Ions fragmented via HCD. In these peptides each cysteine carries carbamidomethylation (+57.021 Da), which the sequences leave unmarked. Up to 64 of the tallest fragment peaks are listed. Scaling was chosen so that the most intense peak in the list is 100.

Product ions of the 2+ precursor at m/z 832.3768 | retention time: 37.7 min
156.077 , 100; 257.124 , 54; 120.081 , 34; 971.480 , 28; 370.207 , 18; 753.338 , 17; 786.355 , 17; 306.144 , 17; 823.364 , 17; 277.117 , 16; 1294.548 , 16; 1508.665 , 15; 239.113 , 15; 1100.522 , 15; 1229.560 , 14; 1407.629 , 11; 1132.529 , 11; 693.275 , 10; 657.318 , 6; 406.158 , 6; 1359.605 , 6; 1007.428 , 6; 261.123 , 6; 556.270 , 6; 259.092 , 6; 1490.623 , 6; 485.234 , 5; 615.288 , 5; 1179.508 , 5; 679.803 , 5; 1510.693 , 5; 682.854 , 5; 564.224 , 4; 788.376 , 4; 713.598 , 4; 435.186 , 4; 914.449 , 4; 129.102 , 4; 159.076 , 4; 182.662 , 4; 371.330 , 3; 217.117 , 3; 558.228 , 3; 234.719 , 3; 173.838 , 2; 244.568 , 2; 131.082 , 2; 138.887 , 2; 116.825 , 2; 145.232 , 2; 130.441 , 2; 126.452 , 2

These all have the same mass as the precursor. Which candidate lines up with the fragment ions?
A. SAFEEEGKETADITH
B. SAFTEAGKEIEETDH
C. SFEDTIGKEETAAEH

Selected: A, SAFEEEGKETADITH. Matched b and y ions stand at 24 for A, 6 for B and 2 for C.

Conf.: 0.99
Assignments: Imm-F (120.081) | a2 (131.082) | y1 (156.077) | b2 (159.076) | y2-H2O (239.113) | y2 (257.124) | EE internal (259.092) | FE internal (277.117) | b3 (306.144) | y3 (370.207) | FEE internal (406.158) | b4 (435.186) | y4 (485.234) | y5 (556.270) | b5 (564.224) | y11(2+) (615.288) | y6 (657.318) | y12(2+) (679.803) | b6 (693.275) | y13(2+) (753.338) | y7 (786.355) | parent-H2O(2+) (823.364) | y8 (914.449) | y9 (971.480) | b9 (1007.428) | y10 (1100.522) | b11 (1179.508) | y11 (1229.560) | b12 (1294.548) | b13 (1407.629) | b14 (1508.665)